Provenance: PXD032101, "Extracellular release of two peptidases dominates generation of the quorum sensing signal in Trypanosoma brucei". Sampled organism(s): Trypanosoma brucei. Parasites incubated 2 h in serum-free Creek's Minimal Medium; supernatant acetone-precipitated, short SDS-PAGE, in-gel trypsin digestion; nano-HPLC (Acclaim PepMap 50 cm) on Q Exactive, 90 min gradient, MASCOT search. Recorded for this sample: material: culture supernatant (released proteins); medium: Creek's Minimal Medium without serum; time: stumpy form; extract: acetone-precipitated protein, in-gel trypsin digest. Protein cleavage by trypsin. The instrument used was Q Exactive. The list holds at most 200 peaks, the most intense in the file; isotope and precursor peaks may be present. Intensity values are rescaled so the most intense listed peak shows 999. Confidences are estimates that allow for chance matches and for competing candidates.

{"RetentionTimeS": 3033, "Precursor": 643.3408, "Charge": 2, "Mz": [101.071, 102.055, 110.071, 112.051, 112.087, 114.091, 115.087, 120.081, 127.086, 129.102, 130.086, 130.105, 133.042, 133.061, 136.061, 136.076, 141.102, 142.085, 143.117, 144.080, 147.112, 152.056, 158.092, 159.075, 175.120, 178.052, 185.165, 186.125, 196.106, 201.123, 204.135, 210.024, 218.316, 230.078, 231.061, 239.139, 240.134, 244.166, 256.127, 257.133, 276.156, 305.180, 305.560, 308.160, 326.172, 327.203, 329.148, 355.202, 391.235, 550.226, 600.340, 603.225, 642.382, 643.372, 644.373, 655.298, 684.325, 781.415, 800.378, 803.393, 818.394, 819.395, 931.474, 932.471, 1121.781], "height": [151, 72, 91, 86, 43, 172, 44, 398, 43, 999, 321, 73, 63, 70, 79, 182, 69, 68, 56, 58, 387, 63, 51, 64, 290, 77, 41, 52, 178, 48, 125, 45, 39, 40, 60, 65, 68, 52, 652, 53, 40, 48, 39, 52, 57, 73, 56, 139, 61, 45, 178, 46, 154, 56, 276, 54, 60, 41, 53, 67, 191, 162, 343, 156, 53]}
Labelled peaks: 147.11 (y1 +K), 276.16 (y2 +E), 818.39 (y6), 931.47 (y7 +I), 142.09 (b1 +[+27.9949]-I), 256.13 (b2 +N), 355.20 (b3 +V), 129.10 (y1-H2O), 130.09 (y1-NH3), 800.38 (y6-H2O), 114.09 (a1), 327.20 (a3), 101.07 (imm Q), 102.06 (imm E), 112.09 (imm R-NH3), 130.11 (y1-H2O iso1), 257.13 (b2 iso1), 819.40 (y6 iso1), 932.47 (y7 iso1)
Likeliest peptide: [+27.9949]-INVIQEREEK - 0.90
Molecular formula: C54H92N16O20 | Precursor error: -0.3 ppm | Species: Trypanosoma brucei | Observed mass: 1284.667 Da | Order taken from the database: Q5-E8